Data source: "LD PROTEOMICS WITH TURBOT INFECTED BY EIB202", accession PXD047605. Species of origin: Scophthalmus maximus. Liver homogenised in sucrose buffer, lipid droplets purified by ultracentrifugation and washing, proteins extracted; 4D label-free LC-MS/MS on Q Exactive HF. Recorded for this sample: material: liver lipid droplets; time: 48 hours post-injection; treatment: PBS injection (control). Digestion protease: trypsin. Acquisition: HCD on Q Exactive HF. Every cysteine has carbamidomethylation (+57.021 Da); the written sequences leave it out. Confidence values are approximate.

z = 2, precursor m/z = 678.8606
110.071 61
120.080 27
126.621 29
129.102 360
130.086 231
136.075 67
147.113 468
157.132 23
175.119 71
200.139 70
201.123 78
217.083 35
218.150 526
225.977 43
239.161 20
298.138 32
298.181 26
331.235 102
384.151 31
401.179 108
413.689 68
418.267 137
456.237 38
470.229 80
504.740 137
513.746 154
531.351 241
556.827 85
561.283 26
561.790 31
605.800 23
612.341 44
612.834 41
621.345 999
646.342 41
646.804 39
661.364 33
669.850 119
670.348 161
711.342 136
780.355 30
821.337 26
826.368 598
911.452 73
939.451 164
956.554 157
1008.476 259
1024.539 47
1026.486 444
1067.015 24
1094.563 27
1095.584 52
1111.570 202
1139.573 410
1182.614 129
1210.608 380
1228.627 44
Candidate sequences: {"DERPNVDISLAK": 0.99}
Mods: none | Monoisotopic mass: 1355.7045 Da | Mass error: +1.6 ppm | Observed mass: 1355.707 Da | Order not fixed by the main ion series: P4-V6
Fragment annotation: 147.113 (y_1), 218.150 (y_2), 331.235 (y_3), 418.267 (y_4), 531.351 (y_5), 556.827 (y_10++), 621.345 (y_11++), 401.179 (b_3), 711.342 (b_6), 826.368 (b_7), 413.689 (b_7++), 939.451 (b_8), 470.229 (b_8++), 1026.486 (b_9), 513.746 (b_9++), 1139.573 (b_10), 1210.608 (b_11), 129.102 (y_1-H2O), 130.086 (y_1-NH3), 200.139 (y_2-H2O), 201.123 (y_2-NH3), 612.341 (y_11-H2O++), 612.834 (y_11-NH3++), 384.151 (b_3-NH3), 1008.476 (b_9-H2O), 504.740 (b_9-H2O++), 561.283 (b_10-H2O++), 217.083 (a_2), 1111.570 (a_10), 1182.614 (a_11), 669.850 (prec-H2O++), 670.348 (prec-NH3++), 561.790 (b_10-H2O++ M+1)